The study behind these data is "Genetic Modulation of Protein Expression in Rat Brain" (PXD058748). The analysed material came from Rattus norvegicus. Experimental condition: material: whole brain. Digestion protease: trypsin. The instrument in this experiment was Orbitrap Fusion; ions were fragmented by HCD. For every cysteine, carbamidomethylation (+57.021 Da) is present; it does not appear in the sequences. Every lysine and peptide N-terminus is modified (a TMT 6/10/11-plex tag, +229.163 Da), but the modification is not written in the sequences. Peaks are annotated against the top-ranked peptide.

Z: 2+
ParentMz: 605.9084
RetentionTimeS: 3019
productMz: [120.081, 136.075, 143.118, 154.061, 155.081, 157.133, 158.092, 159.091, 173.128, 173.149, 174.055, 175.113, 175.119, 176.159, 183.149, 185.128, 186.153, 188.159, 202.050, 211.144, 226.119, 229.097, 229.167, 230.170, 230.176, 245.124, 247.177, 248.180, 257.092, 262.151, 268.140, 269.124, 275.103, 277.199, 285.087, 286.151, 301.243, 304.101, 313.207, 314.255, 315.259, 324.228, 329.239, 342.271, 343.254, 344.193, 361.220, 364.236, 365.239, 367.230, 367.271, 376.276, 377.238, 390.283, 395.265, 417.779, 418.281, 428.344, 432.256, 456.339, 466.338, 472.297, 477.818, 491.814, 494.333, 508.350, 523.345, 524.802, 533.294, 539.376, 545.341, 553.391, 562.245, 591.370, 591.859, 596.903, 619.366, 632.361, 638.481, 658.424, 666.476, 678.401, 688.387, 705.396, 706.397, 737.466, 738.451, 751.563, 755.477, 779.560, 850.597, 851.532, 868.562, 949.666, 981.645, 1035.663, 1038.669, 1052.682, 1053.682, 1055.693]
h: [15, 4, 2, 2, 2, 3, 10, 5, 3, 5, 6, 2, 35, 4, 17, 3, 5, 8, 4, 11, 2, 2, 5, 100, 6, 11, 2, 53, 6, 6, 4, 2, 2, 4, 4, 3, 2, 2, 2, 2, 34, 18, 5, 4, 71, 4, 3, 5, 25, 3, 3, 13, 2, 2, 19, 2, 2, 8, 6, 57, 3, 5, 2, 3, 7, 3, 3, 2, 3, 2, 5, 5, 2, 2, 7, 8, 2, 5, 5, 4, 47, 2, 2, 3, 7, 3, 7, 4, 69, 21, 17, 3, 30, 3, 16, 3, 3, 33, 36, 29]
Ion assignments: 175.119 is y1, 262.151 is y2, 361.220 is y3, 432.256 is y4, 545.341 is y5, 658.424 is y6, 755.477 is y7, 868.562 is y8, 343.254 is b1, 456.339 is b2, 553.391 is b3, 666.476 is b4, 779.560 is b5, 850.597 is b6, 949.666 is b7, 158.092 is y1-NH3, 245.124 is y2-NH3, 344.193 is y3-NH3, 737.466 is y7-H2O, 738.451 is y7-NH3, 851.532 is y8-NH3, 315.259 is a1, 428.344 is a2, 638.481 is a4, 751.563 is a5, 596.903 is precursor-H2O++, 157.133 is internal LA-CO, 183.149 is internal LP-CO, 185.128 is internal LA, 211.144 is internal LP, 324.228 is internal LPI, 395.265 is internal PILA, 494.333 is internal PILAV, 230.170 is intact tag
Proposed peptide: LLPILAVSR (99%)
Modified residues: only the fixed ones | Elemental formula: C54[13C]4H104N13[15N]O13 | Monoisotopic mass: 1209.8012 Da | Mass error: +0.9 ppm | Bonds covered: 8 of 8 | Measured neutral mass: 1209.802 Da | Order taken from the database: none